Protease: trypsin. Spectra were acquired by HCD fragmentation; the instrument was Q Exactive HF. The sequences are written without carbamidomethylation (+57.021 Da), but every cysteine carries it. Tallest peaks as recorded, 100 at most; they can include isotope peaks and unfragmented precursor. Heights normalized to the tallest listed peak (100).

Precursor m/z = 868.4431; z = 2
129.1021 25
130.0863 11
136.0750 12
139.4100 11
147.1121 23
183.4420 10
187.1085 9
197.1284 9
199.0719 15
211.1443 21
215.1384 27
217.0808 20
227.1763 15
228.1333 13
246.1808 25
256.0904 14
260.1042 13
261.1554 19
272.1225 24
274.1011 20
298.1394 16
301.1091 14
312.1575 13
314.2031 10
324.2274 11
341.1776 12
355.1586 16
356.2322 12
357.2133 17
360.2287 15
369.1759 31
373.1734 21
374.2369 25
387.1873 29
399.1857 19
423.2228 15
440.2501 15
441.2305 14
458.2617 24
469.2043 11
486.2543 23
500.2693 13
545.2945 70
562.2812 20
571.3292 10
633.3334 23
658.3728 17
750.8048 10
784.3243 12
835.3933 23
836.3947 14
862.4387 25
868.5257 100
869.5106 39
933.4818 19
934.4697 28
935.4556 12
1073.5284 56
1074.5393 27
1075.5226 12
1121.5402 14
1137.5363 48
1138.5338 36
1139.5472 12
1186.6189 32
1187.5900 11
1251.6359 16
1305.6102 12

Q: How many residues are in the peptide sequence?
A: Its length is 16 residues.

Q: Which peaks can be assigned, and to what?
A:
147.1121,y1
246.1808,y2
374.2369,y3
633.3334,y5
862.4387,y7
933.4818,y8
1137.5363,y10
272.1225,b3
373.1734,b4
486.2543,b5
130.0863,y1-NH3
357.2133,y3-NH3
1186.6189,y11-CH4SO
355.1586,b4-H2O
129.1021,a2
458.2617,a5
256.0904,internal GDT-H2O
274.1011,internal GDT
387.1873,internal GDTL
1138.5338,y10 13C
1139.5472,y10 13C2

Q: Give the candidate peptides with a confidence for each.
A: VGDTLLGM(+15.99)ATQCVQVK
Match confidence: 99%
Lower-ranked matches: none close

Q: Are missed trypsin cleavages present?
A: Count: 0.